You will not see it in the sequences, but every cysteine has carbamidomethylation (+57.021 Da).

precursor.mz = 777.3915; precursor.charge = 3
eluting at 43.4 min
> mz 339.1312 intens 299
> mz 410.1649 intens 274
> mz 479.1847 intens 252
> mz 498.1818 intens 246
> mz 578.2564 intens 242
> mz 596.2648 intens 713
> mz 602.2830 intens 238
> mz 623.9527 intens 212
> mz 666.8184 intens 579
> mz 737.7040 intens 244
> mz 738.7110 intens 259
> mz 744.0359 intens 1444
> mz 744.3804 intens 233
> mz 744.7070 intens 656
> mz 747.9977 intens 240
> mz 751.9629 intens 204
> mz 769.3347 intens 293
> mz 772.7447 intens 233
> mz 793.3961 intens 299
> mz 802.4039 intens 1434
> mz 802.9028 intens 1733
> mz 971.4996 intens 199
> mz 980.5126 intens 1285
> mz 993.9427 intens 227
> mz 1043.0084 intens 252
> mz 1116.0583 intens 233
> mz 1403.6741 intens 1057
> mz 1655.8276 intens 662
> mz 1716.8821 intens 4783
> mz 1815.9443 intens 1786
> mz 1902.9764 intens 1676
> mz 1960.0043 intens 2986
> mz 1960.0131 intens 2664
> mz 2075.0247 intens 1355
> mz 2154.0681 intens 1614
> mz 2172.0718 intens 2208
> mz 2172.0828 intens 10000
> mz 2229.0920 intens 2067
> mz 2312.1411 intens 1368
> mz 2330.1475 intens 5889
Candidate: TGPDGSVLTVANARPENQGQYR 0.90
Mods: none | Molecular formula: C97H156N32O35 | Intensity explained: 75% | Cleavages seen: 10 of 21 | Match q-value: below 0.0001 | Source protein: Basement membrane-specific heparan sulfate proteoglycan core protein-like (LOC116042808, A0A8C9YEX3) | Position in protein: 70-91
Fragment ions: y20 (2172.0828), parent (2330.1475), y15 (1716.8821), y18 (1960.0043), y21 (2229.0920), y16 (1815.9443), y14 2+ isotope (802.9028), y17 (1902.9764), y20-H2O (2154.0681), y14 2+ (802.4039), y19 (2075.0247), y18 2+ (980.5126), y12 (1403.6741), b7-H2O (596.2648), y11 2+ (666.8184), y14-H2O 2+ (793.3961), b5-H2O (410.1649), y18-H2O 2+ (971.4996)

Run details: The peptides come from proteins digested with trypsin. Instrument for these spectra: timsTOF Pro.